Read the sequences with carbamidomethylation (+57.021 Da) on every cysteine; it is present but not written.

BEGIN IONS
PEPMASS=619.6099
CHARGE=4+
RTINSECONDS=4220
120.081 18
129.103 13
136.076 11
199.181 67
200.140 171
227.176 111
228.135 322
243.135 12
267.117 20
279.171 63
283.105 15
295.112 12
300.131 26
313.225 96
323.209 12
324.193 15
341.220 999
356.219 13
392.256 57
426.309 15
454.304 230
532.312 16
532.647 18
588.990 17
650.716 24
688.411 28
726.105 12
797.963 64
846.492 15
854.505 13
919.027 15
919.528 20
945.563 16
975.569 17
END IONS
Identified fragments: y14++ at 797.963, y14+++ at 532.312, y15++ +L at 854.505, y16++ +E at 919.027, y17++ +L at 975.569, y17+++ at 650.716, y18+++ +L at 688.411, y19+++ +I at 726.105, b3+ +NGQ at 300.131, y1-H2O+ at 129.103, b3-NH3+ at 283.105, y14+++ 13C at 532.647, y16++ 13C at 919.528
Leading candidate: NGQILLELPGVKEPERVTELLK (0.90)
Modifications: none; Calculated monoisotopic mass: 2474.4108 Da; Mass error: -0.1 ppm; Intensity explained: 11%; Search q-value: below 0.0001; Residues whose order the peaks leave open: N1-Q3, P9-K22

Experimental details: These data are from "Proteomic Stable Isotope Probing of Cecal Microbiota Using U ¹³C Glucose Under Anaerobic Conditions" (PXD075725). Sample conditions: organism: mouse cecal microbiota; treatment: 100% U-13C glucose labelling; medium: deoxygenated M9 medium with 0.3 g/L sodium thioglycolate; setting: anaerobic incubation. Enzymatic digestion was performed using trypsin. Mass spectrometer: Orbitrap Fusion Lumos. Fragmentation method: HCD.